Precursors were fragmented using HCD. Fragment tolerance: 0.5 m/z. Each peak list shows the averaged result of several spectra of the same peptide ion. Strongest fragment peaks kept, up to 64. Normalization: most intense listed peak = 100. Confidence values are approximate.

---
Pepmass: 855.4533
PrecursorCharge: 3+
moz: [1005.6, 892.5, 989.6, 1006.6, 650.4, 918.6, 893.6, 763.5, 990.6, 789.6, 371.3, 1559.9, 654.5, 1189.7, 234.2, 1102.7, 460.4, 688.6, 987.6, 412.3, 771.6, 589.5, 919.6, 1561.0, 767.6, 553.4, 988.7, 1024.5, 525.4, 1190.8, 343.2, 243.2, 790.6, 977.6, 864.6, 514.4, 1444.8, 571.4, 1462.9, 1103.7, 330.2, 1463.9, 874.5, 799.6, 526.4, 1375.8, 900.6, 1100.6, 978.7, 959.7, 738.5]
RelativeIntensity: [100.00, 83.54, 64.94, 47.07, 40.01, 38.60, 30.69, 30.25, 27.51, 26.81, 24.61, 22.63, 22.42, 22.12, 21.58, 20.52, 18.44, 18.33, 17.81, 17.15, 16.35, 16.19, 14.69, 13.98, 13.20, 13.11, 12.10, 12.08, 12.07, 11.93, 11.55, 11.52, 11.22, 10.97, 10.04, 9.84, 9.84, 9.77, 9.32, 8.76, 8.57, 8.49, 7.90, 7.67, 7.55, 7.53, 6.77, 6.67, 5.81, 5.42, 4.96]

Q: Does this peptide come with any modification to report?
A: Negative.

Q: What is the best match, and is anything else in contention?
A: THPSQVIEIPSDASLAETVEILSK, firm

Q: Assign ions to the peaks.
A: 234.2 [y2]; 330.2 [y3-NH3]; 460.4 [y4]; 571.4 [y5-H2O]; 589.5 [y5]; 650.4 [b6]; 763.5 [b7]; 771.6 [y15-H2O 2+ or y7-H2O]; 789.6 [y7]; 790.6 [y7 M+1]; 864.6 [a8]; 874.5 [b8-H2O]; 892.5 [b8]; 893.6 [b8 M+1]; 900.6 [y8-H2O]; 918.6 [y8]; 919.6 [y8 M+1]; 977.6 [a9]; 987.6 [b9-H2O]; 989.6 [y9]; 990.6 [y9 M+1]; 1005.6 [b9]; 1006.6 [b9 M+1]; 1100.6 [b21-H2O 2+]; 1102.7 [y10 or b10]; 1189.7 [y11 or b11]; 1444.8 [b14-H2O]; 1462.9 [y14 or b14]; 1559.9 [y15]; 1561.0 [y15 M+1]

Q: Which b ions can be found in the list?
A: b6, b7, b8 and b9.

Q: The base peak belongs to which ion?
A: m/z 1005.6 is identified as b9, representing the first 9 residues (THPSQVIEI), charge 1+.

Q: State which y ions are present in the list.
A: y2, y4, y5, y7, y8, y9 and y15.

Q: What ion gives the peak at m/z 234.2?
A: The annotation at m/z 234.2 is y2, which stands for the last 2 residues (SK), charge 1+.